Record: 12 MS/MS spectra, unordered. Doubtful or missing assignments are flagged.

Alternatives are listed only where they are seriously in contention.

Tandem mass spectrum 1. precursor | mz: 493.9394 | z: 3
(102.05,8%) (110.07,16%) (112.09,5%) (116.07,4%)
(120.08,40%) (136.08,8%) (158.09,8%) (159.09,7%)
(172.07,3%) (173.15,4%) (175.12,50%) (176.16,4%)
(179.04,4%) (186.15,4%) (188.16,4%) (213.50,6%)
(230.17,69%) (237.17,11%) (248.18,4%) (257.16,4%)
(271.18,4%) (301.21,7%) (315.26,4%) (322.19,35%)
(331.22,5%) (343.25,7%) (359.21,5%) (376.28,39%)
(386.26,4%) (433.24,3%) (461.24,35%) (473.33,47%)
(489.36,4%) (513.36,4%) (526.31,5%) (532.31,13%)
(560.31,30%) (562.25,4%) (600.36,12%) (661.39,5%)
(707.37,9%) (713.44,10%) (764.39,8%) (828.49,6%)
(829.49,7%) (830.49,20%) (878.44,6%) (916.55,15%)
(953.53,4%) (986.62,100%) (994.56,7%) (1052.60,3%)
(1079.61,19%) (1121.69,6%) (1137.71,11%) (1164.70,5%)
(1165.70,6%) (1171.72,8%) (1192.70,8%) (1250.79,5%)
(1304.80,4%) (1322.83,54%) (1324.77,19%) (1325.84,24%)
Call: (tmt)-AC(cam)VFGNEPK(tmt) (confidence 99%)
Calculated monoisotopic mass: 1478.7957 Da; Explained intensity: 36%; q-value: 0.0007; Protein: Adenosine 3'-phospho 5'-phosphosulfate transporter 1 (SLC35B2, Q8TB61)
Ions assigned:
imm E 102.05
imm F 120.08
whole tag 230.17
y2²⁺ 237.17
b1 301.21
y1 376.28
a2 433.24
b2 461.24
y2 473.33
a3 532.31
b3 560.31
b4 707.37
b5 764.39
b6 878.44

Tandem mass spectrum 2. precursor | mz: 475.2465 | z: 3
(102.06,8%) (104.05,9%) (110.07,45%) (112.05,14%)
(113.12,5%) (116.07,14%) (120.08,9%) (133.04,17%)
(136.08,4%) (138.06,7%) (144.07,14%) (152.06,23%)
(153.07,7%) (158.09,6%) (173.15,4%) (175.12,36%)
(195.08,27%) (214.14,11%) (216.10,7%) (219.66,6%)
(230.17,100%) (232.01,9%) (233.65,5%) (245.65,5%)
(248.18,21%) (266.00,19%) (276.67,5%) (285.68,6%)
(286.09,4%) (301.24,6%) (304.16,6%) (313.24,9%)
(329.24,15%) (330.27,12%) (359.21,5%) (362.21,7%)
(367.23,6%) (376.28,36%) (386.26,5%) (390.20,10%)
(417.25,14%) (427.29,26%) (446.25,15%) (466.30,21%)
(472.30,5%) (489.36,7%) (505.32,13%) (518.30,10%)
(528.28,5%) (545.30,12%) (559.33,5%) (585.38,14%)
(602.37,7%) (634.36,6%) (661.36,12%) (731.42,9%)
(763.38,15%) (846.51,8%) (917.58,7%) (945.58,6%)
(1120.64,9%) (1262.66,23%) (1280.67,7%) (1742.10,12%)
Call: (ac)-TC(cam)K(tmt)MSQLER (confidence 99%)
Calculated monoisotopic mass: 1422.7162 Da; Explained intensity: 38%; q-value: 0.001; Protein: Protein S100-A9 (S100A9, P06702)
Ions assigned:
imm E 102.06
imm M 104.05
a1 116.07
imm C(cam) 133.04
b1 144.07
y1-NH3 158.09
y1 175.12
whole tag 230.17
b2-H2O 286.09
y2 304.16
y3 417.25
y4-NH3 528.28
y4 545.30
b3 661.36
y6 763.38
y7 1120.64
y8-H2O 1262.66
y8 1280.67

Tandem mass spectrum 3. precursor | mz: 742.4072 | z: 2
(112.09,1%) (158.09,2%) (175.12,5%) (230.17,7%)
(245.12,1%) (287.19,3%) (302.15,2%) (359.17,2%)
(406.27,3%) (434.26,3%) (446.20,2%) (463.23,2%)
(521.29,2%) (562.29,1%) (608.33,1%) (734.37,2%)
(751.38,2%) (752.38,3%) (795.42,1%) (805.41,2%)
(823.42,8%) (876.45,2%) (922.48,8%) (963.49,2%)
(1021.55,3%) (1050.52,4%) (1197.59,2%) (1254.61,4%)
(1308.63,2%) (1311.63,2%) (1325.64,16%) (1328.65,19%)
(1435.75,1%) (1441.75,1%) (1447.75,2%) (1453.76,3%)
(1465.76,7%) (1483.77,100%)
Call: (tmt)-TTTESEVMK(tmt) (confidence 60%)
Ions assigned:
whole tag 230.17

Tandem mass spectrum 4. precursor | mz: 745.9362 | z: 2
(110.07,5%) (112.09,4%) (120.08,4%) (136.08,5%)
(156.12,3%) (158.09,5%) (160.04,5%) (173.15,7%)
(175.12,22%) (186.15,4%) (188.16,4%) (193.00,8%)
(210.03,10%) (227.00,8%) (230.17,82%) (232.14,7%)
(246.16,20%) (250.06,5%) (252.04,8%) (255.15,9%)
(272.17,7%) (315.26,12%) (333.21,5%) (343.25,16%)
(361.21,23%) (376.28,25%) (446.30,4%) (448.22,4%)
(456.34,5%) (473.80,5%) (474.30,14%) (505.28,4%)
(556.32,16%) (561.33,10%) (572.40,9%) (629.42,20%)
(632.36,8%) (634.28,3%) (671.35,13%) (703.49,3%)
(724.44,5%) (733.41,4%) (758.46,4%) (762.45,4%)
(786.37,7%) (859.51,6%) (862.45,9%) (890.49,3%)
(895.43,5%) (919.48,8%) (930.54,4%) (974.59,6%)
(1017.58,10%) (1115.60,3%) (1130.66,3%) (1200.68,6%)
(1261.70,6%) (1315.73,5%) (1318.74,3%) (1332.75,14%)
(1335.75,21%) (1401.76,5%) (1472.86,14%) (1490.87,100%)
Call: (tmt)-MISATEGPVK(tmt) (confidence 99%)
Calculated monoisotopic mass: 1489.8580 Da; Explained intensity: 51%; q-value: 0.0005; Protein: MTOR-associated protein MEAK7 (MEAK7, Q6P9B6)
Ions assigned:
whole tag 230.17
a1 333.21
b1 361.21
y1 376.28
a2 446.30
b2 474.30
b3 561.33
y3 572.40
y4 629.42
b4 632.36
b5 733.41
y5 758.46
y6 859.51
b6 862.45
b7 919.48
y7 930.54
y8 1017.58
b9 1115.60
y9 1130.66
parent 1490.87

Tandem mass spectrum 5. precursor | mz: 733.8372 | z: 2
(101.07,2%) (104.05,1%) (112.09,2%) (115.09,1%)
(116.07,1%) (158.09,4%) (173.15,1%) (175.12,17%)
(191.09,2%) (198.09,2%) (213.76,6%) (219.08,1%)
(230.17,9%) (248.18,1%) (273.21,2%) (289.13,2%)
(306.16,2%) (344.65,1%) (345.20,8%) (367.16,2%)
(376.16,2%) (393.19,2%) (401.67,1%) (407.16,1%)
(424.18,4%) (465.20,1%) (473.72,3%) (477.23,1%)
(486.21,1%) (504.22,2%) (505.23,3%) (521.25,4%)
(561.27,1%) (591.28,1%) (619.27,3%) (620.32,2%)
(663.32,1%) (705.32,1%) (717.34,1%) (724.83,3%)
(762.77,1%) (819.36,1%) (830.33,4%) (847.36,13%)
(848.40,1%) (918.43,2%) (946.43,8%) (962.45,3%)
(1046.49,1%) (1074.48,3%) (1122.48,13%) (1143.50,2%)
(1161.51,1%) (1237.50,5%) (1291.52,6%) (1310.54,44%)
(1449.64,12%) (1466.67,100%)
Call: (tmt)-DC(cam)NNNVQSMR (confidence 99%)
Calculated monoisotopic mass: 1465.6605 Da; Explained intensity: 68%; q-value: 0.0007; Protein: Rho guanine nucleotide exchange factor 5 (ARHGEF5, Q12774)
Ions assigned:
imm Q 101.07
imm M 104.05
imm R-NH3 112.09
y1-NH3 158.09
y1 175.12
whole tag 230.17
y2-NH3 289.13
y2 306.16
b1 345.20
y3-NH3 376.16
y3 393.19
a2 477.23
y4-NH3 504.22
b2 505.23
y4 521.25
a3 591.28
b3 619.27
y5 620.32
y6-NH3 717.34
parent-H2O²⁺ 724.83
a5 819.36
b5-NH3 830.33
b5 847.36
y7 848.40
a6 918.43
b6 946.43
y8 962.45
a7 1046.49
b7 1074.48
y9 1122.48
b8-H2O 1143.50
b8 1161.51
parent 1466.67

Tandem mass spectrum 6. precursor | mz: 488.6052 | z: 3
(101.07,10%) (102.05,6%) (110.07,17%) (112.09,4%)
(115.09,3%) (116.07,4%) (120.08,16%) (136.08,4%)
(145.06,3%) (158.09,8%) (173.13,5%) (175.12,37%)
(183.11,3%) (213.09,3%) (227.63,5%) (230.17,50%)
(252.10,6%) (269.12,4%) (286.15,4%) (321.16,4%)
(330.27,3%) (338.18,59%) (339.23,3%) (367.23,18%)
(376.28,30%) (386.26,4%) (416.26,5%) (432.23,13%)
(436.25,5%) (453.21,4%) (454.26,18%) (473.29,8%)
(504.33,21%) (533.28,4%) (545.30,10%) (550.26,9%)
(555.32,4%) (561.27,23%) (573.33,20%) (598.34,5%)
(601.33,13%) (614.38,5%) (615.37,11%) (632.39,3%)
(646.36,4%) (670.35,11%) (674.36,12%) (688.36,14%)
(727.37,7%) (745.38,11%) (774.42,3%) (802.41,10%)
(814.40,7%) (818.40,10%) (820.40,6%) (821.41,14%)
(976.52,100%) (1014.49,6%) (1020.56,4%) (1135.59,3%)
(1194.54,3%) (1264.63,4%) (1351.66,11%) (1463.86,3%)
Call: (tmt)-HSFSGSQQK(tmt) (confidence 99%)
Calculated monoisotopic mass: 1462.7934 Da; Explained intensity: 40%; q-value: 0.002; Protein: Zinc finger ZZ-type and EF-hand domain-containing protein 1 (ZZEF1, O43149)
Ions assigned:
imm Q 101.07
imm H 110.07
imm F 120.08
b2²⁺ 227.63
whole tag 230.17
a1 339.23
b1 367.23
y1 376.28
b2-H2O 436.25
b2 454.26
y2 504.33
a3 573.33
b3 601.33
y3-H2O 614.38
y3-NH3 615.37
y3 632.39
b4-H2O 670.35
b4 688.36
b5-H2O 727.37
b5 745.38
b6-H2O 814.40

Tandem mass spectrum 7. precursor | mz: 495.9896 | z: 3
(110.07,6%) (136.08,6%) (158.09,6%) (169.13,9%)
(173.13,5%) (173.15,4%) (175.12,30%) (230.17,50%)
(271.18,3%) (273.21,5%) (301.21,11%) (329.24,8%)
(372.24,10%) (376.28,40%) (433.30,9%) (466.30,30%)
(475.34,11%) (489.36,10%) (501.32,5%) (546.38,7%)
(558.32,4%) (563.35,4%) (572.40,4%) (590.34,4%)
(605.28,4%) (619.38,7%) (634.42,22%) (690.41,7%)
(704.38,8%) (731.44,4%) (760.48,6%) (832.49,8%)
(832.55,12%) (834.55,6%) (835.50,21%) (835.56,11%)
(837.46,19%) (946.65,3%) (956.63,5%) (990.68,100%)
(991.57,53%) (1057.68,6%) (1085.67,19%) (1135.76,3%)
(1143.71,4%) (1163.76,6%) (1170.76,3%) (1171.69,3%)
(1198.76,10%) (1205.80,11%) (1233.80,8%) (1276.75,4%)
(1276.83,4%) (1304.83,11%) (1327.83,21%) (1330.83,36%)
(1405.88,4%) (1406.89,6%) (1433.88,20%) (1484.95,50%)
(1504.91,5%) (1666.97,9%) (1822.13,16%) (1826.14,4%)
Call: (tmt)-LK(tmt)QQELLR (confidence 90%)
Calculated monoisotopic mass: 1484.9444 Da; Explained intensity: 17%; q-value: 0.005; Protein: Transcriptional coactivator YAP1 (YAP1, P46937)
Ions assigned:
y1-NH3 158.09
y1 175.12
whole tag 230.17
y2-NH3 271.18
y7-H2O²⁺ 563.35
b4 956.63
a5 1057.68
b5 1085.67
y7 1143.71
a6 1170.76
b6 1198.76

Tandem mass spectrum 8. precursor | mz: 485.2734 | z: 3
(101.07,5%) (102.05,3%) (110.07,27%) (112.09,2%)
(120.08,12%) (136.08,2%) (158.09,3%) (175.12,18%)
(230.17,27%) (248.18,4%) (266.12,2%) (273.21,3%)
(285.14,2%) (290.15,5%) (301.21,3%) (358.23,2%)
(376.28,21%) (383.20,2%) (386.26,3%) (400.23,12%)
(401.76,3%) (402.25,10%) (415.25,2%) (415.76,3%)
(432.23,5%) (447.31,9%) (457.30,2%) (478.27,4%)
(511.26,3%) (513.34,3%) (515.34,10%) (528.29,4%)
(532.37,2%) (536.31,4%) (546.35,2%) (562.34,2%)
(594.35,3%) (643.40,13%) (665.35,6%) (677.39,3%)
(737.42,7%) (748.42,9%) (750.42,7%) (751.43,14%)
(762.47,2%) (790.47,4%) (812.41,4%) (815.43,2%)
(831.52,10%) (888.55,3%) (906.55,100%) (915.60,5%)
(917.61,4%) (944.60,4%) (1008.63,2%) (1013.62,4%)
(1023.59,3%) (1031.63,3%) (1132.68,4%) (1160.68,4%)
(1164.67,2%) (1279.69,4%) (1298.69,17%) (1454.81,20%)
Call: (tmt)-SDVK(tmt)FEDR (confidence 90%)
Calculated monoisotopic mass: 1452.7978 Da; Explained intensity: 17%; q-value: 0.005; Protein: Transmembrane 9 superfamily member 3 (TM9SF3, Q9HD45)
Ions assigned:
imm E 102.05
imm R-NH3 112.09
imm F 120.08
y1-NH3 158.09
y1 175.12
whole tag 230.17
y2 290.15
b2 432.23
b4 888.55
b6 1164.67
b7 1279.69

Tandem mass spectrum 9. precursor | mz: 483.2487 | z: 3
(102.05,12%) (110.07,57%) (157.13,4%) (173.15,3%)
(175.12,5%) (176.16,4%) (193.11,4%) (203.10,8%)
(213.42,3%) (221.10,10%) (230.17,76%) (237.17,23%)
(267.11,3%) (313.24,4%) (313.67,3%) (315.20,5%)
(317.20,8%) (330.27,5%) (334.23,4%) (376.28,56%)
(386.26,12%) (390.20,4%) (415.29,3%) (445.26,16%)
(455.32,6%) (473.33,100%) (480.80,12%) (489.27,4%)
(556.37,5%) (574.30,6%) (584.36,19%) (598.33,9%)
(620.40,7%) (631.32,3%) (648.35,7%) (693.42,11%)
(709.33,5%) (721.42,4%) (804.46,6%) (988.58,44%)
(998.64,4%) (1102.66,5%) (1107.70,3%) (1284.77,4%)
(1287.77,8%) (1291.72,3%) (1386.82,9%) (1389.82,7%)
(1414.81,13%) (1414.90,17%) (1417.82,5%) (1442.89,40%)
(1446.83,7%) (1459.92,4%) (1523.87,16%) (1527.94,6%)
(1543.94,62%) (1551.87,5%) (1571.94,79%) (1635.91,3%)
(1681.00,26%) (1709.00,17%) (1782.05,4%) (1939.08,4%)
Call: (tmt)-C(cam)VHIYENQR (confidence 90%)
Calculated monoisotopic mass: 1446.7241 Da; Explained intensity: 19%; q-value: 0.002; Protein: Tectonin beta-propeller repeat-containing protein 1 (TECPR1, Q7Z6L1)
Ions assigned:
imm E 102.05
imm H 110.07
y1 175.12
whole tag 230.17
b3²⁺ 313.67
b1 390.20
b2 489.27
a3 598.33
y5 709.33

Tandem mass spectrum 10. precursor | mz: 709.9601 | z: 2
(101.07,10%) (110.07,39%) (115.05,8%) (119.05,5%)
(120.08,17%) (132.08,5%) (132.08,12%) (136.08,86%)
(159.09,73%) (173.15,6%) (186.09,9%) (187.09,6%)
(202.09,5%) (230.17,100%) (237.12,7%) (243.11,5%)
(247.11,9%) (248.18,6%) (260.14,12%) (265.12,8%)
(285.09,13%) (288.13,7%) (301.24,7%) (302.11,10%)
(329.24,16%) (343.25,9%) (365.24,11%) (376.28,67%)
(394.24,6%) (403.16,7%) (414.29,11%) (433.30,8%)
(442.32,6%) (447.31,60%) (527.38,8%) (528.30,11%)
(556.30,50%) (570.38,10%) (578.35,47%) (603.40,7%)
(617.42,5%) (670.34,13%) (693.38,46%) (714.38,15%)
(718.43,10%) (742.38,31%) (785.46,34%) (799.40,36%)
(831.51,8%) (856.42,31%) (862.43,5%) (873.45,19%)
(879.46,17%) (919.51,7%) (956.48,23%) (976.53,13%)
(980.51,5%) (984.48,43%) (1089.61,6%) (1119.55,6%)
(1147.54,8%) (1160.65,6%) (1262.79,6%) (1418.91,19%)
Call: (tmt)-LALFQAIGK(tmt) (confidence 90%)
Calculated monoisotopic mass: 1417.9063 Da; Explained intensity: 21%; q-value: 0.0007; Protein: Epiplakin (EPPK1, P58107)
Ions assigned:
imm Q 101.07
imm F 120.08
whole tag 230.17
b1 343.25
y1 376.28
b2 414.29
y2 433.30
b3 527.38
y4 617.42
parent 1418.91

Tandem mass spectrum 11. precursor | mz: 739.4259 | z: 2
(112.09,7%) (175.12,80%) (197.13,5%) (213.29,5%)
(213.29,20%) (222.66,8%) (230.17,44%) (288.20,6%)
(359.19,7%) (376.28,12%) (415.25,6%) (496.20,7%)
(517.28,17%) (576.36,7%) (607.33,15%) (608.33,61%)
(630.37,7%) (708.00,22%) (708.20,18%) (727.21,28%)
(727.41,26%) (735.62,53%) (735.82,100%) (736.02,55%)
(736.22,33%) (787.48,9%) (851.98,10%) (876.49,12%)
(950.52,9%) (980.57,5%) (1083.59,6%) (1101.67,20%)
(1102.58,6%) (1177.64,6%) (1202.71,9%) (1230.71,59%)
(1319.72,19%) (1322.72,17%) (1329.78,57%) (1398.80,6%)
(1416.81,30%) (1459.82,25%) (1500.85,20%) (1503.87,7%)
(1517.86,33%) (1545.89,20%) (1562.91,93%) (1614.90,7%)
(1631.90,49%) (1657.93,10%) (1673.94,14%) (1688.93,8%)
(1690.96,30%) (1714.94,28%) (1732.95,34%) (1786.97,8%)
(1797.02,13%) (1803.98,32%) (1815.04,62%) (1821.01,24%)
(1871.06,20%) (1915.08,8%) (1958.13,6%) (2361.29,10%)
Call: (tmt)-ANLC(cam)TLAEK(tmt) (confidence 90%)
Calculated monoisotopic mass: 1476.8376 Da; Explained intensity: 6%; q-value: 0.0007; Protein: Tumor necrosis factor receptor superfamily member 6 (FAS, P25445)
Ions assigned:
whole tag 230.17
y1 376.28
b2 415.25
y3 576.36
y6 950.52
b8 1102.58
y8 1177.64

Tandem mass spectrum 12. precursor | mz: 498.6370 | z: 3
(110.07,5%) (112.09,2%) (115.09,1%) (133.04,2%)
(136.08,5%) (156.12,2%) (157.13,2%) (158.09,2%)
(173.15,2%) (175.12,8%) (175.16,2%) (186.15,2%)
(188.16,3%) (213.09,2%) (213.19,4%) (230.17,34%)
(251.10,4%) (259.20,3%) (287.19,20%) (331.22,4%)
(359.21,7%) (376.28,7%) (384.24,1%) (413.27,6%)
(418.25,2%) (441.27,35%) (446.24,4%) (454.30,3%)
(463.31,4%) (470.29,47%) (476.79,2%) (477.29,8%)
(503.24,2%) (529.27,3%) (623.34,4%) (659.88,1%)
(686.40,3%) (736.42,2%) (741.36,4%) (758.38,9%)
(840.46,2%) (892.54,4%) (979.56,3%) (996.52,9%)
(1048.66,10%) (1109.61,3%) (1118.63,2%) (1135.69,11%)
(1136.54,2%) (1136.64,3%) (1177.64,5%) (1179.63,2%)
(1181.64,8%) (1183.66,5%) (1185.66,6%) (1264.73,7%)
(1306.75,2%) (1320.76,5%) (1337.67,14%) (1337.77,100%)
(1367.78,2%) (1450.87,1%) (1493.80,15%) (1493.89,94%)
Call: (tmt)-ESPSMK(tmt)K(tmt) (confidence 85%)
Calculated monoisotopic mass: 1492.8892 Da; Explained intensity: 30%; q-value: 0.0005; Protein: COMM domain-containing protein 10 (COMMD10, Q9Y6G5)
Ions assigned:
whole tag 230.17
a1 331.22
b1 359.21
y1 376.28
a2 418.25
b2 446.24
y5 1048.66
b6 1118.63
y6 1135.69
parent 1493.89

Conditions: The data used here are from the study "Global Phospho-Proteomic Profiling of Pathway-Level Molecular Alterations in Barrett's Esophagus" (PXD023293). Sample: Homo sapiens. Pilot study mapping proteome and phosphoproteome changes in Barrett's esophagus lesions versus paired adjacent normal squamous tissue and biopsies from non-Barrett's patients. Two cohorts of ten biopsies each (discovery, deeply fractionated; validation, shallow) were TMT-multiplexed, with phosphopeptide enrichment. Proteolysis was carried out with trypsin. Acquisition was done on Q Exactive HF-X. These are deconvoluted peaks, so an ion of higher charge, the precursor included, can appear at its 1+ m/z.